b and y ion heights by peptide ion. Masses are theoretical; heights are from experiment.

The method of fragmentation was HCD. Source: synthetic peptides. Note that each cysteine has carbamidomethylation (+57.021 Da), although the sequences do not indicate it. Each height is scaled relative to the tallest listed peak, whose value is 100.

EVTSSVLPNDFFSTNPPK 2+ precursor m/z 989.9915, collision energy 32
1) <229.118, 14> "b2"
2) <244.166, 8> "y2"
3) <330.166, 10> "b3"
4) <341.218, 46> "y3"
5) <417.198, 4> "b4"
6) <455.261, 10> "y4"
7) <504.230, 9> "b5"
8) <556.309, 6> "y5"
9) <603.298, 8> "b6"
10) <632.304, 8> "y11²⁺"
11) <643.341, 14> "y6"
12) <688.846, 2> "y12²⁺"
13) <716.383, 3> "b7"
14) <790.409, 7> "y7"
15) <937.478, 9> "y8"
16) <1052.505, 4> "y9"
17) <1166.548, 6> "y10"
18) <1263.600, 100> "y11"
19) <1376.684, 27> "y12"
20) <1475.753, 5> "y13"
21) <1562.785, 3> "y14"
22) <1649.817, 2> "y15"

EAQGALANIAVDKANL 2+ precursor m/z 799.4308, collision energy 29
1) <132.102, 4> "y1"
2) <201.087, 18> "b2"
3) <246.145, 28> "y2"
4) <317.182, 6> "y3"
5) <329.146, 44> "b3"
6) <386.167, 20> "b4"
7) <445.277, 45> "y4"
8) <457.204, 51> "b5"
9) <560.304, 88> "y5"
10) <570.288, 29> "b6"
11) <641.325, 22> "b7"
12) <659.372, 49> "y6"
13) <676.862, 2> "b14²⁺"
14) <699.391, 8> "y14²⁺"
15) <730.409, 100> "y7"
16) <733.884, 4> "b15²⁺"
17) <755.368, 13> "b8"
18) <843.493, 30> "y8"
19) <868.452, 19> "b9"
20) <939.489, 9> "b10"
21) <957.536, 57> "y9"
22) <1028.573, 78> "y10"
23) <1038.558, 4> "b11"
24) <1141.658, 48> "y11"
25) <1153.585, 3> "b12"
26) <1212.695, 12> "y12"
27) <1269.716, 36> "y13"
28) <1352.717, 8> "b14"
29) <1397.775, 2> "y14"

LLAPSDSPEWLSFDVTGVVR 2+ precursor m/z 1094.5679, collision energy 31
1) <175.119, 13> "y1"
2) <227.175, 46> "b2"
3) <274.187, 11> "y2"
4) <298.213, 10> "b3"
5) <373.256, 3> "y3"
6) <395.265, 1> "b4"
7) <430.277, 13> "y4"
8) <531.325, 17> "y5"
9) <597.324, 3> "b6"
10) <630.393, 34> "y6"
11) <684.356, 3> "b7"
12) <745.420, 21> "y7"
13) <752.893, 12> "y13²⁺"
14) <796.409, 2> "y14²⁺"
15) <892.489, 25> "y8"
16) <910.452, 1> "b9"
17) <945.965, 49> "y17²⁺"
18) <979.521, 100> "y9"
19) <981.484, 23> "y18²⁺"
20) <1092.605, 59> "y10"
21) <1096.531, 3> "b10"
22) <1209.615, 1> "b11"
23) <1278.684, 35> "y11"
24) <1407.727, 11> "y12"
25) <1504.779, 79> "y13"
26) <1591.812, 24> "y14"
27) <1706.838, 8> "y15"
28) <1793.870, 8> "y16"
29) <1890.923, 15> "y17"
30) <1961.960, 2> "y18"

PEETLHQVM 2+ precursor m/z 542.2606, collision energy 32
1) <150.058, 18> "y1"
2) <227.103, 26> "b2"
3) <249.127, 8> "y2"
4) <354.172, 17> "b6²⁺"
5) <356.145, 12> "b3"
6) <377.185, 3> "y3"
7) <418.201, 100> "b7²⁺"
8) <457.193, 9> "b4"
9) <467.735, 12> "b8²⁺"
10) <514.244, 17> "y4"
11) <570.277, 8> "b5"
12) <627.328, 5> "y5"
13) <707.336, 41> "b6"
14) <728.376, 4> "y6"
15) <835.394, 11> "b7"
16) <857.419, 14> "y7"
17) <934.463, 3> "b8"
18) <986.461, 17> "y8"

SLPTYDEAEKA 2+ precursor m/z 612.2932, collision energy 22
1) <201.123, 7> "b2"
2) <512.235, 100> "y9²⁺"
3) <825.362, 1> "y7"
4) <926.410, 1> "y8"
5) <1023.463, 13> "y9"

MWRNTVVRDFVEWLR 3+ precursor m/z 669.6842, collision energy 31
1) <175.119, 71> "y1"
2) <474.282, 29> "y3"
3) <522.282, 14> "b8²⁺"
4) <579.795, 57> "b9²⁺"
5) <603.325, 29> "y4"
6) <702.393, 14> "y5"
7) <767.385, 100> "b12²⁺"
8) <849.462, 14> "y6"
9) <860.425, 43> "b13²⁺"
10) <916.967, 29> "b14²⁺"

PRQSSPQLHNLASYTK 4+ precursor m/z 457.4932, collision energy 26
1) <147.113, 7> "y1"
2) <191.614, 3> "b3²⁺"
3) <235.130, 16> "b4²⁺"
4) <248.160, 11> "y2"
5) <254.161, 8> "b2"
6) <278.646, 20> "b5²⁺"
7) <327.172, 3> "b6²⁺"
8) <344.518, 1> "b9³⁺"
9) <382.220, 7> "b3"
10) <382.532, 8> "b10³⁺"
11) <391.201, 5> "b7²⁺"
12) <411.224, 10> "y3"
13) <420.227, 2> "b11³⁺"
14) <424.563, 30> "y11³⁺"
15) <467.243, 8> "y8²⁺"
16) <469.252, 16> "b4"
17) <498.256, 24> "y4"
18) <516.273, 4> "b9²⁺"
19) <523.785, 10> "y9²⁺"
20) <556.284, 33> "b5"
21) <569.293, 23> "y5"
22) <573.294, 21> "b10²⁺"
23) <577.304, 4> "y15³⁺"
24) <587.814, 9> "y10²⁺"
25) <629.836, 10> "b11²⁺"
26) <636.341, 100> "y11²⁺"
27) <665.355, 5> "b12²⁺"
28) <679.857, 3> "y12²⁺"
29) <682.377, 7> "y6"
30) <708.871, 4> "b13²⁺"
31) <781.395, 4> "b7"
32) <796.420, 12> "y7"
33) <894.479, 2> "b8"
34) <933.479, 8> "y8"
35) <1046.563, 8> "y9"

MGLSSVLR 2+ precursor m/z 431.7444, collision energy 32
1) <175.119, 17> "y1"
2) <189.069, 50> "b2"
3) <288.203, 6> "y2"
4) <302.153, 11> "b3"
5) <387.271, 7> "y3"
6) <389.185, 2> "b4"
7) <474.303, 32> "y4"
8) <561.336, 100> "y5"
9) <674.420, 26> "y6"
10) <731.441, 95> "y7"

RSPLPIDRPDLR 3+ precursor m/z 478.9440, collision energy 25
1) <175.119, 2> "y1"
2) <276.169, 1> "b5²⁺"
3) <288.203, 48> "y2"
4) <328.696, 4> "y5²⁺"
5) <454.277, 3> "b4"
6) <468.275, 2> "b8²⁺"
7) <500.283, 1> "y4"
8) <574.315, 100> "b10²⁺"
9) <596.346, 2> "y10²⁺"
10) <630.857, 1> "b11²⁺"
11) <639.862, 3> "y11²⁺"
12) <779.441, 3> "b7"

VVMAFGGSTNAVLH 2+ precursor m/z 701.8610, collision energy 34
1) <156.077, 64> "y1"
2) <199.144, 100> "b2"
3) <269.161, 39> "y2"
4) <330.185, 36> "b3"
5) <368.229, 13> "y3"
6) <401.222, 15> "b4"
7) <428.220, 2> "y9²⁺"
8) <439.266, 8> "y4"
9) <501.754, 4> "y10²⁺"
10) <654.357, 8> "y6"
11) <741.389, 6> "y7"
12) <798.410, 14> "y8"
13) <855.432, 52> "y9"
14) <1002.500, 33> "y10"
15) <1073.537, 18> "y11"
16) <1204.578, 13> "y12"

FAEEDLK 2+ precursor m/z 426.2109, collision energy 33
1) <147.113, 51> "y1"
2) <219.113, 37> "b2"
3) <260.197, 100> "y2"
4) <348.155, 4> "b3"
5) <375.224, 27> "y3"
6) <477.198, 1> "b4"
7) <504.266, 28> "y4"
8) <633.309, 67> "y5"
9) <704.346, 99> "y6"

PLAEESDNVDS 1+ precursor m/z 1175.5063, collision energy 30
1) <211.144, 62> "b2"
2) <282.181, 86> "b3"
3) <411.224, 96> "b4"
4) <540.266, 83> "b5"
5) <627.298, 38> "b6"
6) <742.325, 100> "b7"
7) <856.368, 71> "b8"
8) <955.437, 63> "b9"
9) <1070.464, 51> "b10"